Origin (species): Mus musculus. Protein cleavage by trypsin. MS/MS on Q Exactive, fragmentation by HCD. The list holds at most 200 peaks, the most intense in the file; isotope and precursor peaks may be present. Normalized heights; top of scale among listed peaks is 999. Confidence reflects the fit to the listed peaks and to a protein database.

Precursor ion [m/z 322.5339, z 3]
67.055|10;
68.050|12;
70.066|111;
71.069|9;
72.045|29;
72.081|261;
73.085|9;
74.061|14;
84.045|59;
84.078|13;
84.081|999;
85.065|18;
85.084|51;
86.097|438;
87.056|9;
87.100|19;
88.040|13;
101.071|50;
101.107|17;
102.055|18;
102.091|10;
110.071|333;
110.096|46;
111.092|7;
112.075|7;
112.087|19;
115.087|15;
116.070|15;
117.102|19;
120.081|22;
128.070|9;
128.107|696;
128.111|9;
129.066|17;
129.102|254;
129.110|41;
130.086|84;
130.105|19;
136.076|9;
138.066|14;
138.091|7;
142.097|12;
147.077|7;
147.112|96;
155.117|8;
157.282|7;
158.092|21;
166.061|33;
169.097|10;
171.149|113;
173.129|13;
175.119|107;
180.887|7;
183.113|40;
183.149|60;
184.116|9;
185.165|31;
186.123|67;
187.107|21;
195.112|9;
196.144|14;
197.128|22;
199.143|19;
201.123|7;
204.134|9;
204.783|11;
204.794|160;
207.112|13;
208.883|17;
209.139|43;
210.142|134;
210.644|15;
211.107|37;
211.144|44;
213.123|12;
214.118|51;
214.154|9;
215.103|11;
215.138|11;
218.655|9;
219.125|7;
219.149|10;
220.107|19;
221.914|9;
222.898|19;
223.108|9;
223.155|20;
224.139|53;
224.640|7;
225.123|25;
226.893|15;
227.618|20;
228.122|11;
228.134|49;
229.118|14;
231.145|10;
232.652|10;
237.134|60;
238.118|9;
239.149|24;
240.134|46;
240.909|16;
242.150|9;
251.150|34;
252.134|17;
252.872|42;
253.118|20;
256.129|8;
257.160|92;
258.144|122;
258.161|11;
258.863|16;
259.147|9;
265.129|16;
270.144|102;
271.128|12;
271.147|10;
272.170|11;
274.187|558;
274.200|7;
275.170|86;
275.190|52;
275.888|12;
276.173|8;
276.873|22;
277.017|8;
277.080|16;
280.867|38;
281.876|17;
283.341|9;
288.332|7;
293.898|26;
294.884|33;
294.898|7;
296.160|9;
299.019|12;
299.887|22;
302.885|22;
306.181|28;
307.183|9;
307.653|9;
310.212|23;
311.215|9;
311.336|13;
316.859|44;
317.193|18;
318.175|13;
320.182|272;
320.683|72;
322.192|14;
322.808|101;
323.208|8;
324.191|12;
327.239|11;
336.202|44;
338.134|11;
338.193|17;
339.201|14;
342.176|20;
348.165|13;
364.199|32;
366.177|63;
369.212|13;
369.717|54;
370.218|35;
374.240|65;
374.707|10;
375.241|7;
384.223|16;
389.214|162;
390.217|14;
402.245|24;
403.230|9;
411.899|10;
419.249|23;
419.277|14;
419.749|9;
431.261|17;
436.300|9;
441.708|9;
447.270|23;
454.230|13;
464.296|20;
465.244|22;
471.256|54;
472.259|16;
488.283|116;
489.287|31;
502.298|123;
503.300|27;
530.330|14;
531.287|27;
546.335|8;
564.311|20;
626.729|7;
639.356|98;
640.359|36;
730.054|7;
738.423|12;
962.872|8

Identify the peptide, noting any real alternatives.
KVVHLDVR (99%)

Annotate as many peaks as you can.
175.119 y(1) +R, 274.187 y(2) +V, 389.214 y(3) +D, 195.112 y(3)^2+, 502.298 y(4) +L, 639.356 y(5) +H, 320.182 y(5)^2+, 738.423 y(6) +V, 369.717 y(6)^2+, 419.249 y(7)^2+ +V, 327.239 b(3) +KVV, 464.296 b(4) +H, 232.652 b(4)^2+, 158.092 y(1)-NH3, 257.160 y(2)-NH3, 310.212 b(3)-NH3, 155.117 b(3)-H2O^2+, 447.270 b(4)-NH3, 224.139 b(4)-NH3^2+, 338.193 b(6)-NH3^2+, 101.107 a(1), 436.300 a(4), 316.859 precursor-NH3^3+, 336.202 internal VVH, 366.177 internal HLD, 465.244 internal VHLD, 72.081 imm(V), 84.081 imm(K-NH3), 86.097 imm(L/I), 88.040 imm(D), 110.071 imm(H), 112.087 imm(R-NH3), 73.085 imm(V) 13C, 85.084 imm(K-NH3) 13C, 87.100 imm(L/I) 13C, 224.640 b(4)-NH3^2+ 13C, 258.161 y(2)-NH3 13C, 275.190 y(2) 13C, 311.215 b(3)-NH3 13C, 317.193 precursor-NH3^3+ 13C, 320.683 y(5)^2+ 13C, 370.218 y(6)^2+ 13C, 390.217 y(3) 13C, 419.749 y(7)^2+ 13C, 503.300 y(4) 13C, 640.359 y(5) 13C

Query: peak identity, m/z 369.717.
The ion y(6)^2+ gives the peak at m/z 369.717; it corresponds to the last 6 residues (VHLDVR), charge 2+.

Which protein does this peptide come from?
Apoptosis-inducing factor 1, mitochondrial (Aifm1, Q9Z0X1), residues 231 to 238.